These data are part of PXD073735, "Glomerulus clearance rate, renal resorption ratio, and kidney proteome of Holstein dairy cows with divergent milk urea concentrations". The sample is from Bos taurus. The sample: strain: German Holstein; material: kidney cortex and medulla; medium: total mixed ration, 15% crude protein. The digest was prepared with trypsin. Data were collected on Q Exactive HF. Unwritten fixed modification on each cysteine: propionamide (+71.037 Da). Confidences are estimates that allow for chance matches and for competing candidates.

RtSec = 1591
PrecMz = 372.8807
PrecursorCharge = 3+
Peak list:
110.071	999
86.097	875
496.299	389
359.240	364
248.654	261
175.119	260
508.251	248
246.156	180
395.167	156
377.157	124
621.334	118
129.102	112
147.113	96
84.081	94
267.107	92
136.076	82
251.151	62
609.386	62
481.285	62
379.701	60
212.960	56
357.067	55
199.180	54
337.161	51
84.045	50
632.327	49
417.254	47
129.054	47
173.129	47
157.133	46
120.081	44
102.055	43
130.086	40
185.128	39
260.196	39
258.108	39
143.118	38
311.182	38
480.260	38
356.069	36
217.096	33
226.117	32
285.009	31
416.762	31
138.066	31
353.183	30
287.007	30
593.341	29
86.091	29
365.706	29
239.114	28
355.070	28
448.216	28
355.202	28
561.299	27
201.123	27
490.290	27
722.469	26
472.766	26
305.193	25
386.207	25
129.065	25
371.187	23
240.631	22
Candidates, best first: {"HEQLLHLAR": "99%"}
Modifications: none | Chemical formula: C49H81N17O13 | Calculated monoisotopic mass: 1115.6200 Da | Matched intensity: 76% | Cleavages seen: 8 of 8 | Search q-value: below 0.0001 | Source protein: Proline dehydrogenase 1, mitochondrial (PRODH, Q148G5) | Location: 89-97 | Measured neutral mass: 1115.620 Da | Residues the ladder does not order: none
Ions assigned:
- 175.119: y1
- 246.156: y2
- 359.240: y3
- 496.299: y4
- 248.654: y4(2+)
- 609.386: y5
- 305.193: y5(2+)
- 722.469: y6
- 490.290: y8(2+)
- 267.107: b2
- 395.167: b3
- 508.251: b4
- 621.334: b5
- 379.701: b6(2+)
- 417.254: y7-NH3(2+)
- 481.285: y8-H2O(2+)
- 377.157: b3-H2O
- 371.187: b6-NH3(2+)
- 239.114: a2
- 593.341: a5
- 157.133: LA-CO internal
- 185.128: LA internal
- 251.151: LH internal
- 258.108: EQ internal
- 84.045: imm E-H2O
- 86.097: imm L/I
- 102.055: imm E
- 110.071: imm H